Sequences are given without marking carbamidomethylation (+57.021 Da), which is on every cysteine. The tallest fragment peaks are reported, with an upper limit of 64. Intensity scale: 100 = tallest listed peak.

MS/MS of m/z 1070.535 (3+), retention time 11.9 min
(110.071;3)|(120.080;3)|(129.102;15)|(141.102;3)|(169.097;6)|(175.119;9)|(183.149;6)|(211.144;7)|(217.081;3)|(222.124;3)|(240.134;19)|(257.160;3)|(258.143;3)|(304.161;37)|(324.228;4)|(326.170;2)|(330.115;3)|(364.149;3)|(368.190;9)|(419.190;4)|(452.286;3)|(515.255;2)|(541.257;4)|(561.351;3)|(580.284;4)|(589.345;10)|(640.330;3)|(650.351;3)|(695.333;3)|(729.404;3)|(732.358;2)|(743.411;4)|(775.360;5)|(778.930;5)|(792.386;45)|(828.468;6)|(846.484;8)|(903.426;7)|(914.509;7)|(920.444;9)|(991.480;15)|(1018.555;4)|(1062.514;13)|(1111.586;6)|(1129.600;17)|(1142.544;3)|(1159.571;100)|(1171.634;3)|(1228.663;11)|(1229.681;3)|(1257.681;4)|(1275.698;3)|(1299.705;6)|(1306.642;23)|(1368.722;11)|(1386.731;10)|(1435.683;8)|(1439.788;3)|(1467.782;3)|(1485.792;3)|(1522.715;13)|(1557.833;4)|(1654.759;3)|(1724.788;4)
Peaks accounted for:
110.07 H immonium
120.08 F immonium
169.10 b3-H2O(2+)
175.12 y1
183.15 int. PL-CO
211.14 int. PL
217.08 int. SE
240.13 b2-H2O
258.14 b2
304.16 y2
324.23 int. PLI
326.17 int. PID
364.15 int. SEF
368.19 int. PAAQ
419.19 y3
452.29 int. PLIQ
541.26 int. PIDSQ
580.28 y10(2+)
589.35 int. PLIQH
640.33 int. PIDSQV
695.33 y5
743.41 b13(2+)
775.36 y6-NH3
778.93 b14(2+)
792.39 y6
828.47 b7-H2O
846.48 b7
903.43 y7-NH3
920.44 y7
991.48 y8
1062.51 y9
1142.54 y10-NH3
1159.57 y10
1171.63 b10
1306.64 y11
1368.72 b12-H2O
1386.73 b12
1435.68 y12
1467.78 b13-H2O
1485.79 b13
1522.72 y13
1724.79 y15
Hits:
1. EKPLIQHPIDSQVAMSEFPAAQPLYDER - 98%
Monoisotopic mass: 3208.5863 Da
Intensity explained: 80%
Cleavages seen: 18 of 27

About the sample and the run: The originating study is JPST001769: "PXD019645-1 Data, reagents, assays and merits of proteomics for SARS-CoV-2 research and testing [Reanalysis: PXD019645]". The digestion used trypsin. The instrument used was Orbitrap Fusion Lumos.